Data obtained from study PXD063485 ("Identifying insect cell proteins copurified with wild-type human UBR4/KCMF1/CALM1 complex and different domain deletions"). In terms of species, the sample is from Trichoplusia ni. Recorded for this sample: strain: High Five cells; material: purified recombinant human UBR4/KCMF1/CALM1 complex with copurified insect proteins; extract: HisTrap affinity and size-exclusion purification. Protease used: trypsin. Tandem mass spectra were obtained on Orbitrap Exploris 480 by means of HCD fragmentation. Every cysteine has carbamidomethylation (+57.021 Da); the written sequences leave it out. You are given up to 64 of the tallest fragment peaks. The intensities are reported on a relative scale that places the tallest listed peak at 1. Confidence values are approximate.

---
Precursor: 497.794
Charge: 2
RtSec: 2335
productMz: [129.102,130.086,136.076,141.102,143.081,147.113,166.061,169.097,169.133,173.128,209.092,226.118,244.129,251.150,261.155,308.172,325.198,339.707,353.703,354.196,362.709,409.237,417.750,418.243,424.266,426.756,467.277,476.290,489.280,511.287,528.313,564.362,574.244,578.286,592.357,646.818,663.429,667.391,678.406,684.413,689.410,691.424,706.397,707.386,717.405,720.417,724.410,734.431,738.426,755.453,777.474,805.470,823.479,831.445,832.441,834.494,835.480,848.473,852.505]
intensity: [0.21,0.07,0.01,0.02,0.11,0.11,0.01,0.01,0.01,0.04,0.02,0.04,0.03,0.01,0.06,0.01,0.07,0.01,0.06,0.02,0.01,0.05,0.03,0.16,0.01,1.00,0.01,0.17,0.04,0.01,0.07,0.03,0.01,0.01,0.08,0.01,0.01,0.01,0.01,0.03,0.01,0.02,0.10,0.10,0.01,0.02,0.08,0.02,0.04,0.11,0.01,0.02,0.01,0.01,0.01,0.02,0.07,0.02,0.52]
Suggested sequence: (carb)-VPARPGLNK (very likely)
Molecular formula: C43H75N15O12 | Calculated monoisotopic mass: 993.5720 Da | Intensity explained: 75% | Bonds covered: 6 of 8 | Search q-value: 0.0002 | Protein match: Histone deacetylase complex subunit SAP30 homolog (LOC113508515, A0A7E5X2H6) | Protein positions: 125-133 | Organism: Trichoplusia ni
Labelled peaks:
  129.10 y1-H2O
  130.09 y1-NH3
  141.10 internal PA-CO
  143.08 b1
  147.11 y1
  169.10 internal PA
  244.13 y2-NH3
  261.16 y2
  325.20 internal PAR
  418.24 y8-NH3++
  424.27 internal RPGL
  426.76 y8++
  467.28 b4
  489.28 parent-NH3++
  511.29 y5-NH3
  528.31 y5
  592.36 internal PARPGL
  667.39 y6-NH3
  684.41 y6
  717.41 b7-NH3
  734.43 b7
  738.43 y7-NH3
  755.45 y7
  831.45 b8-NH3
  832.44 b8-NH3 iso1
  835.48 y8-NH3
  848.47 b8
  852.51 y8